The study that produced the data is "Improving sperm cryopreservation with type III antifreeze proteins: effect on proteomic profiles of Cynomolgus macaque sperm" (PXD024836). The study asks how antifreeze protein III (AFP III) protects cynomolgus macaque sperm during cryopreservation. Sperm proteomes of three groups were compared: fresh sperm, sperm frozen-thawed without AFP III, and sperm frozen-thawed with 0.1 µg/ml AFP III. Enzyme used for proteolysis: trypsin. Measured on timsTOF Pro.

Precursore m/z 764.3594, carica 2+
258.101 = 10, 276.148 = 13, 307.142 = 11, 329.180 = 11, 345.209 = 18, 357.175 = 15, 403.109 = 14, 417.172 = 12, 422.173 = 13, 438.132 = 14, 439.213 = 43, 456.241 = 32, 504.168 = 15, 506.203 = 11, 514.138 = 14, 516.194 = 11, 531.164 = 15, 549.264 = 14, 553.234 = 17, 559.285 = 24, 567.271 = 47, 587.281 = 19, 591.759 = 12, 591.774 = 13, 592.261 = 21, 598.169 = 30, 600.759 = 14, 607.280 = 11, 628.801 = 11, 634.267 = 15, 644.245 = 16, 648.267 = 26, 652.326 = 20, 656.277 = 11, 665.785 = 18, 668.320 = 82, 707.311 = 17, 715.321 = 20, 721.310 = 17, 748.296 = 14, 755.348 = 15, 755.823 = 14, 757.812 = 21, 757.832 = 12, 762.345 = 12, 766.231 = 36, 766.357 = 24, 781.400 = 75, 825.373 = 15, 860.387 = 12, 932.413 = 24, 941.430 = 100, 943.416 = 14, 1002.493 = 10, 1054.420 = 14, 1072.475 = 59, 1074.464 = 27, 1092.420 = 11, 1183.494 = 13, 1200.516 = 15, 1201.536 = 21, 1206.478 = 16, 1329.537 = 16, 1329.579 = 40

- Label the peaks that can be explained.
  276.148 -> y2, 439.213 -> y3, 567.271 -> y4, 668.320 -> y5, 781.400 -> y6, 941.430 -> y7, 1072.475 -> y8, 1200.516 -> y9, 600.759 -> y9++, 1329.579 -> y10, 456.241 -> b4, 587.281 -> b5, 860.387 -> b7, 549.264 -> y4-H2O, 1183.494 -> y9-NH3, 591.759 -> y9-H2O++, 592.261 -> y9-NH3++, 656.277 -> y10-H2O++, 943.416 -> b8-H2O, 559.285 -> a5, 755.348 -> prec-H2O++, 357.175 -> int. VEQ, 506.203 -> int. MC[+57.0215]IT

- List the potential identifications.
  VVEQMC[+57.0215]ITQYEK
How sure: 99%

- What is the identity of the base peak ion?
  Peak at m/z 941.430, assigned y7: the last 7 residues (CITQYEK), charge 1+.